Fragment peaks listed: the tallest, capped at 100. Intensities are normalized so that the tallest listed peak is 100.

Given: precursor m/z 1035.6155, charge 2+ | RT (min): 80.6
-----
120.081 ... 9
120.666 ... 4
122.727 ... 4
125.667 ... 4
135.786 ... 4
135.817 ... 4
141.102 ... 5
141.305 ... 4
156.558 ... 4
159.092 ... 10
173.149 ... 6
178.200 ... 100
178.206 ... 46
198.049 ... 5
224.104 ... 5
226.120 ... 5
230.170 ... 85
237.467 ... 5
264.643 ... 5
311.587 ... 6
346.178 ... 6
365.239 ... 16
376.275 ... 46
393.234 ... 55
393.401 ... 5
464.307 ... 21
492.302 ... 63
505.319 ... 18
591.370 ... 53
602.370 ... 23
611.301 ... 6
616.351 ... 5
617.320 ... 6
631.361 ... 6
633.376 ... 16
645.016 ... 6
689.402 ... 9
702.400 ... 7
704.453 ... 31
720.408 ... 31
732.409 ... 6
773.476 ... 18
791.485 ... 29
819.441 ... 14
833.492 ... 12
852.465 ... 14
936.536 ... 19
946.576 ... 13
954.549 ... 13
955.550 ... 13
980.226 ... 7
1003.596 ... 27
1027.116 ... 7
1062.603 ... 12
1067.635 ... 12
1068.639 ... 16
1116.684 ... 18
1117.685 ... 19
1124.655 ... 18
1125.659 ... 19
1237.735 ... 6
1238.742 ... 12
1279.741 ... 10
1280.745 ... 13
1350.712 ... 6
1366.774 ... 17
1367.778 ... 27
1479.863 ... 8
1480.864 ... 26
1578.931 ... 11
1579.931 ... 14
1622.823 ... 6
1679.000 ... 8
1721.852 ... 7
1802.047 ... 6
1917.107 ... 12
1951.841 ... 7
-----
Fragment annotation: 376.275 -> y1 +K(+229.16); 505.319 -> y2 +E; 633.376 -> y3 +Q; 720.408 -> y4 +S; 833.492 -> y5 +L; 946.576 -> y6 +L; 1003.596 -> y7 +G; 1116.684 -> y8 +L; 1279.741 -> y9 +Y; 1366.774 -> y10 +S; 1479.863 -> y11 +L; 1578.931 -> y12 +V; 393.234 -> b1 +(+229.16)-Y; 492.302 -> b2 +V; 591.370 -> b3 +V; 704.453 -> b4 +L; 791.485 -> b5 +S; 954.549 -> b6 +Y; 1067.635 -> b7 +L; 1124.655 -> b8 +G; 1237.735 -> b9 +L; 616.351 -> y3-NH3; 702.400 -> y4-H2O; 773.476 -> b5-H2O; 936.536 -> b6-H2O; 365.239 -> a1; 464.307 -> a2; 230.170 -> intact tag; 955.550 -> b6 isotope; 1068.639 -> b7 isotope; 1117.685 -> y8 isotope; 1125.659 -> b8 isotope; 1280.745 -> y9 isotope; 1367.778 -> y10 isotope; 1579.931 -> y12 isotope
Interpretation: (+229.16)-YVVLSYLGLLSQEK(+229.16), 99%
Error: -0.7 ppm
Share of listed intensity explained: 64%
Bonds covered: 13 of 13
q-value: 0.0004
Protein match: Bcl-2-like protein 13 (Bcl2l13, P59017)
Location: 17-30
Organism: Mus musculus
Precursor neutral mass: 2069.216 Da
Stretches of unproven order: none

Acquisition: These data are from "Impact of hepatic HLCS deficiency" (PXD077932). Sample organism: Mus musculus. Enzyme: trypsin. Note that the data were acquired on Orbitrap Fusion Lumos with HCD fragmentation.